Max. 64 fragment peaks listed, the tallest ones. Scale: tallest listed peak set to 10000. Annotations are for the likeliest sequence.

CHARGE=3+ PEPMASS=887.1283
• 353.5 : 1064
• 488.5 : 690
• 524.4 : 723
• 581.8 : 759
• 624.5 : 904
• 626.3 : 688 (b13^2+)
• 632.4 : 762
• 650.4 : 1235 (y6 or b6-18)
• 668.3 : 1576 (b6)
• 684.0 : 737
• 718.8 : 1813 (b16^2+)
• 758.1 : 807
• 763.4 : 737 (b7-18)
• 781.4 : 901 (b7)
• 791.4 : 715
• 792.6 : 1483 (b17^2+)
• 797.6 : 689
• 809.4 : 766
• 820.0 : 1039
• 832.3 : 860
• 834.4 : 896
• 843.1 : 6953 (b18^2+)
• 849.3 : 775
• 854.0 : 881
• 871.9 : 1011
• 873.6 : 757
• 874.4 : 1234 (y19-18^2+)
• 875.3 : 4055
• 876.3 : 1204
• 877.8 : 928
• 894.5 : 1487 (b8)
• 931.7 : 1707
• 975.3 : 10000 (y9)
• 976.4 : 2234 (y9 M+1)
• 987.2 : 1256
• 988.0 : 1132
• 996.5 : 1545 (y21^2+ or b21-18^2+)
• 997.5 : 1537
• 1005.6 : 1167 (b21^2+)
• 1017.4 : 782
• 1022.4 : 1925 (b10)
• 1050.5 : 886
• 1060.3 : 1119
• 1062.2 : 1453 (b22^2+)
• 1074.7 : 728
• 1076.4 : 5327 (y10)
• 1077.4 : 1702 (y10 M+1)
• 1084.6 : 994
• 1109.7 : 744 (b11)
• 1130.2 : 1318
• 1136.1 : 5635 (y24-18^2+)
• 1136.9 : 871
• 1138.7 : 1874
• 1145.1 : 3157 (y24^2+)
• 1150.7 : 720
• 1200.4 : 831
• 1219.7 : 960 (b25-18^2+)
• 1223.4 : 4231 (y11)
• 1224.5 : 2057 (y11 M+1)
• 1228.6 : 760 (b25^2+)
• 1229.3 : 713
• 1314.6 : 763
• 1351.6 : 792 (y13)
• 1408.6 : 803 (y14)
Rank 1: EIQPSILIGASAAGGAFTPEVLSDMGK (fairly high)
Molecular formula: C117H191N29O39S
Calculated monoisotopic mass: 2658.3575 Da
Error: +2.1 ppm
Matched intensity: 62%
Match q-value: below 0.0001
Protein: Malic enzyme (BEMITA_LOCUS8305, A0A9P0C904)
Taxon: Bemisia tabaci
Measured neutral mass: 2658.363 Da

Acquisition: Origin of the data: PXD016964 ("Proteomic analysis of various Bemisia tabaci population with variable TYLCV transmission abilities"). Material from Bemisia tabaci was analysed. Conditions of this sample: material: whole adult insects; medium: cotton seedlings. The protease used was trypsin. The experiment used LTQ Orbitrap Velos as its mass spectrometer. The fragment scans are low resolution (about ±0.5 m/z).